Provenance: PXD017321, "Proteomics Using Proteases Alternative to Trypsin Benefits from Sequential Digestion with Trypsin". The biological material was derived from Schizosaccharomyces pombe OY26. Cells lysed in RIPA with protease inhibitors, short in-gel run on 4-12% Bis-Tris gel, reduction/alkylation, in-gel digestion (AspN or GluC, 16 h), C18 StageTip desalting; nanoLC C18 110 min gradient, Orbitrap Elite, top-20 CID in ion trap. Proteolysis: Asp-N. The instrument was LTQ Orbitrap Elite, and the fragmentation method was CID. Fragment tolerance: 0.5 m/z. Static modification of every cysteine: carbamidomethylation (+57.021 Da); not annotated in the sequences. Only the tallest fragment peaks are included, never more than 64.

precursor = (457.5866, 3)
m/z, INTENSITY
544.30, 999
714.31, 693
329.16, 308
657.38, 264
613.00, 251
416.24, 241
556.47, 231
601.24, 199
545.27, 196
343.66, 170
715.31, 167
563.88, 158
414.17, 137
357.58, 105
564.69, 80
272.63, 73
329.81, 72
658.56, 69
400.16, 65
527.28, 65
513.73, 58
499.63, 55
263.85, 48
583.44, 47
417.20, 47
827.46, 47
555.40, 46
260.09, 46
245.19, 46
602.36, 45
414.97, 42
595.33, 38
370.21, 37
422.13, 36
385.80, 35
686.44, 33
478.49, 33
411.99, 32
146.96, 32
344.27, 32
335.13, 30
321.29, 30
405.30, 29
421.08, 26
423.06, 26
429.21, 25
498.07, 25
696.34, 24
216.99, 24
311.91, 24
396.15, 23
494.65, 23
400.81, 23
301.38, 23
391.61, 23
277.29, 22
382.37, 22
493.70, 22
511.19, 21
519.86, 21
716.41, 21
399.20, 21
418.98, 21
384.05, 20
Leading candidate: DEKPMIIQRLQ - 99%
Mods: none
Chemical formula: C59H103N17O18S
Theoretical neutral mass: 1369.7388 Da
Explained intensity: 74%
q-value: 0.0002
Protein: Alpha,alpha-trehalose-phosphate synthase [UDP-forming] (tps1, P40387)
Residues: 75-85
Protein's organism: Schizosaccharomyces pombe
Measured neutral mass: 1369.738 Da
Stretches of unproven order: D1-E2, K3-M5
Peak annotations:
  146.96 y1
  260.09 y2
  416.24 y3
  544.30 y4
  657.38 y5
  329.16 y5++
  385.80 y6++
  563.88 y9++
  245.19 b2
  601.24 b5
  714.31 b6
  357.58 b6++
  827.46 b7
  414.17 b7++
  556.47 b9++
  613.00 b10++
  399.20 y3-NH3
  527.28 y4-NH3
  696.34 b6-H2O
  417.20 y3 iso1
  545.27 y4 iso1
  602.36 b5 iso1
  658.56 y5 iso1
  715.31 b6 iso1